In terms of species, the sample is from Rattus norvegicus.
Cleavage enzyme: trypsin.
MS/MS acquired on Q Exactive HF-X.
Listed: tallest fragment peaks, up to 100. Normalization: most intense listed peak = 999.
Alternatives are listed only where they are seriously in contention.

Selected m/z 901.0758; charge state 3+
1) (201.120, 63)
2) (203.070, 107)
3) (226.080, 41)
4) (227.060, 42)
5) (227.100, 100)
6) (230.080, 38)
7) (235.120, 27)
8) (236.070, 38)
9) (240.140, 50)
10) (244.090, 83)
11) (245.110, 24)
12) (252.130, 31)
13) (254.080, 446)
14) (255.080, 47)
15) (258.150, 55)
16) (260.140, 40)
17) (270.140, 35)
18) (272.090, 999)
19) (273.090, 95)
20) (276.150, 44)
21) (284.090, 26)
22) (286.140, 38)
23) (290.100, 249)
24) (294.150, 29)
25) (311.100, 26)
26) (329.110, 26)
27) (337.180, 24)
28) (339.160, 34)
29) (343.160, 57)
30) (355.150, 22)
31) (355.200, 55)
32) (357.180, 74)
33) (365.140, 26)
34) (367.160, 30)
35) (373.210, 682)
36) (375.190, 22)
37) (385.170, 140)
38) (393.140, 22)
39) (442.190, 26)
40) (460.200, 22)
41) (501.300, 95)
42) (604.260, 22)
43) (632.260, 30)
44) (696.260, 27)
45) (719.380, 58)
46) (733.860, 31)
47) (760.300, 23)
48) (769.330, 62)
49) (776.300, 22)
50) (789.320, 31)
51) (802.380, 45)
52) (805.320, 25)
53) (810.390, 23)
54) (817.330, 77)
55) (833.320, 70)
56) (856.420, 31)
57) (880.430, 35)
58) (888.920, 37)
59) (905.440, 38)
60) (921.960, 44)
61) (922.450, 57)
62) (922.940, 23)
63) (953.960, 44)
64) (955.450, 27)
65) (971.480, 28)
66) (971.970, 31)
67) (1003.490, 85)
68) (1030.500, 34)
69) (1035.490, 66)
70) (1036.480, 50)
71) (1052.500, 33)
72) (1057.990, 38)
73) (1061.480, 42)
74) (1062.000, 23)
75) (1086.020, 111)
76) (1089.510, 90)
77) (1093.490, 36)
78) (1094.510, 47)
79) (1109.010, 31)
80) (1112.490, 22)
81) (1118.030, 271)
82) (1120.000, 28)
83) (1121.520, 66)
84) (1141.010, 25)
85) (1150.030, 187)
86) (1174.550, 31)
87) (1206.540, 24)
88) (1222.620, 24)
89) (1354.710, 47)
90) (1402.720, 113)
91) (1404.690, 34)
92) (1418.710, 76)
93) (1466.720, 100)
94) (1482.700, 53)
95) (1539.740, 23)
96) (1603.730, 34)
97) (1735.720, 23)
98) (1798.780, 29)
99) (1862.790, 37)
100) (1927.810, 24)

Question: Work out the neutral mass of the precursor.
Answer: 2700.206 Da; that is (m/z − 1.00728) times 3.

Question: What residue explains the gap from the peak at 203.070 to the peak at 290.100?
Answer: gap=87.030; residue=serine (S); residue mass=87.032

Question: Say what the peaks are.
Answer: b3-H2O = 272.090 | y3 = 373.210 | y20-CH4SO++ = 1118.030 | b3 = 290.100 | y20++ = 1150.030 | b4-H2O = 385.170 | y12-CH4SO = 1402.720 | b2 = 203.070 | y12 = 1466.720 | y4 = 501.300 | y19-CH4SO++ = 1089.510 | y17-CH4SO++ = 1003.490 | y17++ = 1035.490 | y19++ = 1121.520 | y6 = 719.380 | int(LGGD) = 343.160 | y2-H2O = 258.150 | y3-H2O = 355.200 | y13++ = 802.380 | y16-CH4SO++ = 921.960 | y16++ = 953.960 | y2 = 276.150 | y7 = 905.440 | y15++ = 880.430 | y12++ = 733.860 | b7 = 632.260 | int(HP) = 235.120 | b5-H2O = 442.190 | y20-H2O++ = 1141.010 | y10 = 1222.620 | y21++ = 1206.540 | y19-H2O++ = 1112.490 | a7 = 604.260 | b5 = 460.200 | int(GGDY) = 393.140

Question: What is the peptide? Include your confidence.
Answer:
1. DSSLGGDYM[+15.9949]GVHPM[+15.9949]GLFWSMKPEK - 0.99

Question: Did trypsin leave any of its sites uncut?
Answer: None present.

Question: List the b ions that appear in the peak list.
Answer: b2, b3, b5 and b7.

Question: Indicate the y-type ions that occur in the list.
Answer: y2, y3, y4, y6, y7, y10, y12, y13, y15, y16, y17, y19, y20 and y21.